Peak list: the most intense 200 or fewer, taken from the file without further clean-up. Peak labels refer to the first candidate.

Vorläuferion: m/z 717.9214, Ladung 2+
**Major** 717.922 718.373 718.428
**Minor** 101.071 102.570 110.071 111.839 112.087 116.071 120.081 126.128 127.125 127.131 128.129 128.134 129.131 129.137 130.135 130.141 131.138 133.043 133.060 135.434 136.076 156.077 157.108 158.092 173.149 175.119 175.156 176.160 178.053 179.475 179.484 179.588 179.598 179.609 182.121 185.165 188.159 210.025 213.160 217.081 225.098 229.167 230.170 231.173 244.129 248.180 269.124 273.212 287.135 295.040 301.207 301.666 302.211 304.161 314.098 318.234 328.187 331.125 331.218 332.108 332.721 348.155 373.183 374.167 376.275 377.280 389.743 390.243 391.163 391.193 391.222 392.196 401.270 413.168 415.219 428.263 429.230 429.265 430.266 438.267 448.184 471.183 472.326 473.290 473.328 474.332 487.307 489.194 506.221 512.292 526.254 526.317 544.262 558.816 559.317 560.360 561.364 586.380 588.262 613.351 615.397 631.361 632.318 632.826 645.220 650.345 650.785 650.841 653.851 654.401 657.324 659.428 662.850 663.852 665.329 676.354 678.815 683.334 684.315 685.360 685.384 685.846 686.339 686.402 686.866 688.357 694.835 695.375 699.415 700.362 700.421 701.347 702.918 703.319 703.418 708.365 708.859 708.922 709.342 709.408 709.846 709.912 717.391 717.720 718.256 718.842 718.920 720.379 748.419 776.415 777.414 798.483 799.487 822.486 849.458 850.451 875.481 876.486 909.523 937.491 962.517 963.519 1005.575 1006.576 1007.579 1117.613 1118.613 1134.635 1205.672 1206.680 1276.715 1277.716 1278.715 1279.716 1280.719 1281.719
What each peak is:
376.275  y(1) +K(tmt)
473.328  y(2) +P
560.360  y(3) +S
659.428  y(4) +V
822.486  y(5) +Y
909.523  y(6) +S
1006.576  y(7) +P
1134.635  y(8) +Q
301.207  b(1) +(tmt)-A
429.265  b(2) +Q
526.317  b(3) +P
613.351  b(4) +S
776.415  b(5) +Y
875.481  b(6) +V
962.517  b(7) +S
1117.613  y(8)-NH3
558.816  y(8)-H2O++
273.212  a(1)
401.270  a(2)
748.419  a(5)
708.922  prec-H2O++
709.408  prec-NH3++
717.922  prec++
348.155  internal PSY
101.071  imm(Q)
136.076  imm(Y)
230.170  whole tag
126.128  tag reporter
127.125  tag reporter
127.131  tag reporter
128.129  tag reporter
128.134  tag reporter
129.131  tag reporter
129.137  tag reporter
130.135  tag reporter
130.141  tag reporter
131.138  tag reporter
231.173  whole tag isotope
302.211  b(1) isotope
377.280  y(1) isotope
430.266  b(2) isotope
474.332  y(2) isotope
559.317  y(8)-H2O++ isotope
561.364  y(3) isotope
709.912  prec-NH3++ isotope
718.428  prec++ isotope
777.414  b(5) isotope
876.486  b(6) isotope
963.519  b(7) isotope
1007.579  y(7) isotope
1118.613  y(8)-NH3 isotope
Peptide call: (tmt)-AQPSYVSPK(tmt) (0.99)
Modified residues: a TMT 6/10/11-plex tag on the N-terminus and a TMT 6/10/11-plex tag on K9
Elemental formula: C60[13C]8H109N13[15N]2O18
Precursor mass error: -0.1 ppm
Share of listed intensity explained: 52%
Backbone bonds with an ion: 8 of 8
Protein match: Leucine-binding protein domain-containing protein (DQK91_05260, A0A6P1ZKE0)
Protein positions: 374-382
Species: Oceanidesulfovibrio marinus

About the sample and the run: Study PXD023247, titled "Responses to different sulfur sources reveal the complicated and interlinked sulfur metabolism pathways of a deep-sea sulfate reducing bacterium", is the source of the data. Organism of origin: Oceanidesulfovibrio marinus. Experimental condition: run type: fraction series; strain: CS1; material: cells. Protein cleavage by trypsin. Instrument: Q Exactive Plus, HCD.